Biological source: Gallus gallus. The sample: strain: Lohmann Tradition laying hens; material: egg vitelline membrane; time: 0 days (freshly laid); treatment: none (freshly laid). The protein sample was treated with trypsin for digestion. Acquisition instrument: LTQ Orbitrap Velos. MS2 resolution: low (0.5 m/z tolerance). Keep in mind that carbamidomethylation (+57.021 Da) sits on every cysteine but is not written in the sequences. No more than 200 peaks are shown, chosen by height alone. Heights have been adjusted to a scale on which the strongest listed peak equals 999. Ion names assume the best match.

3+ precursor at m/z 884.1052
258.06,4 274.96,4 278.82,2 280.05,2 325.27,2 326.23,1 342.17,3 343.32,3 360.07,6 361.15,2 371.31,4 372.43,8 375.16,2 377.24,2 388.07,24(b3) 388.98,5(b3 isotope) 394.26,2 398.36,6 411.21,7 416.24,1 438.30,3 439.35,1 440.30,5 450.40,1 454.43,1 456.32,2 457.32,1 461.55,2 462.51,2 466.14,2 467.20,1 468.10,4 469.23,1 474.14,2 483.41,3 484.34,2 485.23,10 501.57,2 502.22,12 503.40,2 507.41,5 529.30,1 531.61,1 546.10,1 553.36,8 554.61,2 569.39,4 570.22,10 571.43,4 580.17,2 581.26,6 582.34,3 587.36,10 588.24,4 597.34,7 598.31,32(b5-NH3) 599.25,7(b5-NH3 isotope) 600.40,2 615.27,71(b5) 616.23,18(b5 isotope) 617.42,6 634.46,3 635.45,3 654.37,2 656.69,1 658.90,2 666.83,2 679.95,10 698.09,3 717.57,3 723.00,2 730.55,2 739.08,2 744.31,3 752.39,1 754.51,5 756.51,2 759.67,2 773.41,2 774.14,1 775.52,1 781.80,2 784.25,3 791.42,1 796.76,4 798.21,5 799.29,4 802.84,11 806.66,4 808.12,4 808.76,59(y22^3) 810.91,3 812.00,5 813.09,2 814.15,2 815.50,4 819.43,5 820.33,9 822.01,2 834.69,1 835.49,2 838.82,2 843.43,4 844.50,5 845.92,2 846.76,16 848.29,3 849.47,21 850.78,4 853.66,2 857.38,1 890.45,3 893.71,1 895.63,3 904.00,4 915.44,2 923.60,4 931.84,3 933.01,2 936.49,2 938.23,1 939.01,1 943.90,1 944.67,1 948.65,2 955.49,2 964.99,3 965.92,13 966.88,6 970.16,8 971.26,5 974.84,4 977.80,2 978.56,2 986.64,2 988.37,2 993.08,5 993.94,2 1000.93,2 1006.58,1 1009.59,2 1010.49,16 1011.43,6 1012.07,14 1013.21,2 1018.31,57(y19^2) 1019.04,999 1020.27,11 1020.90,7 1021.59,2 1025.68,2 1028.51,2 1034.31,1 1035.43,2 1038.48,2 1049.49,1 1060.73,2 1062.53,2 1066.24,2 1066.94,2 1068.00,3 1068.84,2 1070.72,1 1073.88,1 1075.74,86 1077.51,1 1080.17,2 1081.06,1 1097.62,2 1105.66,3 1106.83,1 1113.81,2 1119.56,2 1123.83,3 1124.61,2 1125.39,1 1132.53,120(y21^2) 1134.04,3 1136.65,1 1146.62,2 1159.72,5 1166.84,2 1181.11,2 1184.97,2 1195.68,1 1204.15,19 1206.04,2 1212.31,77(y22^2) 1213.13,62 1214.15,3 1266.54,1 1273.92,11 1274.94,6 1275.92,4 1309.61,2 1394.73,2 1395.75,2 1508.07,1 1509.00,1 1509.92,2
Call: NLCNIPCSALLSSDITASVNCAK[Methyl]K (0.20) or NLCNIPCSALLSSD[Methyl]ITASVNCAKK (0.10)
Same sequence; the site is what is uncertain.
Neutral mass: 2649.294 Da